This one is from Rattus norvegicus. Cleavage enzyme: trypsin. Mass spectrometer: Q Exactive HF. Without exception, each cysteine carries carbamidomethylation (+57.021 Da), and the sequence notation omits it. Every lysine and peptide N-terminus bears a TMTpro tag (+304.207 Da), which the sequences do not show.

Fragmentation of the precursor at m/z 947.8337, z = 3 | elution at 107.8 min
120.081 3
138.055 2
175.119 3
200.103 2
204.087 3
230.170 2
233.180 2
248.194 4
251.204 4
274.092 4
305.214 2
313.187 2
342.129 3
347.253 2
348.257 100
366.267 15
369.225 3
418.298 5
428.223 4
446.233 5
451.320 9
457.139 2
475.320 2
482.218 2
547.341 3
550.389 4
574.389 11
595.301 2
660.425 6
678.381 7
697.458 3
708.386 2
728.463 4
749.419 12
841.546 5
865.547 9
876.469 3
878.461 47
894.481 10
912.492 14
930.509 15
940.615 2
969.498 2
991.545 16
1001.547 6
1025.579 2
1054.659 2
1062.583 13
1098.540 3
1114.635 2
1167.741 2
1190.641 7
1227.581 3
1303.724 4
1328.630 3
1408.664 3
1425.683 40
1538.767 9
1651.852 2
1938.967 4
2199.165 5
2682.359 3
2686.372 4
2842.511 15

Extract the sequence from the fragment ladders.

Precursor m/z 947.8337, charge 3+, neutral mass 2840.479 Da.

y ladder, starting at 19.018 for water plus a proton, read from the C-terminus:
y1 175.119: +156.101 = R
y3 482.218: +307.099 = a gap that fits C(+57.02) + F (order open)
y4 595.301: +113.083 = L/I
y5 708.386: +113.085 = L/I
y7 969.498: +261.112 = a gap that fits F + N (order open)
y8 1098.540: +129.042 = E
y9 1227.581: +129.041 = E
y10 1328.630: +101.049 = T
y11 1425.683: +97.053 = P
y12 1538.767: +113.084 = L/I
y13 1651.852: +113.085 = L/I
What remains between the final y ion and the whole peptide (MH+)? 1189.63 = residues not identified by this step

b-ion series, N-terminus onward, starting at 1.007 (a proton):
b1 418.298: +417.291 = L/I with the terminal +304.21
b2 547.341: +129.043 = E
b3 678.381: +131.040 = M
b4 749.419: +71.038 = A
b5 878.461: +129.042 = E
b6 991.545: +113.084 = L/I
b7 1062.583: +71.038 = A
b8 1190.641: +128.058 = Q
b9 1303.724: +113.083 = L/I

Combined: LEMAELAQLLPTEE(261.112 Da)LL(307.099 Da)R. These steps give only the mass of each gap. Any L could be I.

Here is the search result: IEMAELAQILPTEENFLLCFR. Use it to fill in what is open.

NF accounts for the 261.112 gap (calc. 261.111).
C[+57.0215]F accounts for the 307.099 gap (calc. 307.099).
The whole peptide comes to 2840.478 Da, against 2840.479 measured.

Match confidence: confident, 99%
What each peak is:
175.119: y(1)
482.218: y(3)
595.301: y(4)
708.386: y(5)
969.498: y(7)
1098.540: y(8)
1227.581: y(9)
1328.630: y(10)
1425.683: y(11)
1538.767: y(12)
1651.852: y(13)
418.298: b(1)
547.341: b(2)
678.381: b(3)
749.419: b(4)
878.461: b(5)
991.545: b(6)
1062.583: b(7)
1190.641: b(8)
1303.724: b(9)
1408.664: y(11)-NH3
313.187: internal-LAQ
120.081: immonium F
305.214: whole tag